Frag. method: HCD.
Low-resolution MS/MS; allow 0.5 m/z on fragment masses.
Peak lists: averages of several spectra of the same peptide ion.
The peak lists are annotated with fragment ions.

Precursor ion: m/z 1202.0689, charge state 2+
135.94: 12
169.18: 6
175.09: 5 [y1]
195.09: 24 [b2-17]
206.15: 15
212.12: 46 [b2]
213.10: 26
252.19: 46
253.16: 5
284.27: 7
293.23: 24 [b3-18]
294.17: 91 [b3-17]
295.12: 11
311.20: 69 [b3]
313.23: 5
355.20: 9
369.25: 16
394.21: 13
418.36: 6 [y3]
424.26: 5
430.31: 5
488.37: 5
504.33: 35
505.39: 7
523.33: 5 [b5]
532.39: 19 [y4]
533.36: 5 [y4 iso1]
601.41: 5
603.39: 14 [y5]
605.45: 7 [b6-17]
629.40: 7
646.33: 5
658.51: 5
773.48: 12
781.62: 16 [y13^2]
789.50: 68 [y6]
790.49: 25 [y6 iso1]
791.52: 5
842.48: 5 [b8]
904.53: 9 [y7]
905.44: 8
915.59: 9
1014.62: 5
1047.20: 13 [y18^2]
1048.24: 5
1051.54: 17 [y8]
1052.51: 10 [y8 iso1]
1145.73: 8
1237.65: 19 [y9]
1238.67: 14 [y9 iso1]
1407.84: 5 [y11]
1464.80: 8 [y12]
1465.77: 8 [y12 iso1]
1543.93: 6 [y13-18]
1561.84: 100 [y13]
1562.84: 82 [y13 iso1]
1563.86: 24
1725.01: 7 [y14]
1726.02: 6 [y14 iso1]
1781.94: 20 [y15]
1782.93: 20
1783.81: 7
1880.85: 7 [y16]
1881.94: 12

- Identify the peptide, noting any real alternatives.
  NPVPDVGYPGGLWFDWANWGR
Est. probability: 99%
Other possibilities: none

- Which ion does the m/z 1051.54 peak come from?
  That peak, m/z 1051.54, is y8: the last 8 residues (FDWANWGR), charge 1+.

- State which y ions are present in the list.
  y1, y3, y4, y5, y6, y7, y8, y9, y11, y12, y13, y14, y15, y16 and y18.

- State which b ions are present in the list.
  b2, b3, b5 and b8.

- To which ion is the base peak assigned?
  It is y13 at m/z 1561.84: the last 13 residues (PGGLWFDWANWGR), charge 1+.